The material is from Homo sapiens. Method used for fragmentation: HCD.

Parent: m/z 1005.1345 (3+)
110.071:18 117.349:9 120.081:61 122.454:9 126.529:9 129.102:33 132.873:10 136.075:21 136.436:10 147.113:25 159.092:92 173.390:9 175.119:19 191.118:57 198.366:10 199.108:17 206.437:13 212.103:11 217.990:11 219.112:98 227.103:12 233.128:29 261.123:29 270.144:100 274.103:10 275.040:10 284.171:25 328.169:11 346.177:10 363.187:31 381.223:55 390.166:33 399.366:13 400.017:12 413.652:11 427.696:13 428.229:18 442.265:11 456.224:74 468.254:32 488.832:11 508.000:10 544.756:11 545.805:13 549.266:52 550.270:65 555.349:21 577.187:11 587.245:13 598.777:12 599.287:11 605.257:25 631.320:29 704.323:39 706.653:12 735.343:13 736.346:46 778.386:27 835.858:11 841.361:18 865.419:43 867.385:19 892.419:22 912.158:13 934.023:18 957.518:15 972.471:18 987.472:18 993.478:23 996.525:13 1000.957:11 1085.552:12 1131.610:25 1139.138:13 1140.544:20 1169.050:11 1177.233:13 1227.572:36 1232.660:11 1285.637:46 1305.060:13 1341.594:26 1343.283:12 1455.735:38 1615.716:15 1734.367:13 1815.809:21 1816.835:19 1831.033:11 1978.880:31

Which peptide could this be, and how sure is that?
AFLPYESQVYSLDSADSFQSFYSPHK (very strong, 99%)

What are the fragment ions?
b2 219.112; imm. F 120.081; y3(2+) 191.118; y3 381.223; y7 865.419; int PYESQV 704.323; y10 1227.572; y1-18 129.102; int PYE 390.166; y4 468.254; y17 1978.880; y5 631.320; y6 778.386; y23(2+) 1341.594; int PYESQ 605.257; y2 284.171; y1 147.113; y8 993.478; y16 1815.809; imm. Y 136.075; y9 1140.544; imm. H 110.071; int DSA 274.103

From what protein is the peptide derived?
Syntaxin-binding protein 1 (STXBP1, P61764), residues 136 to 161.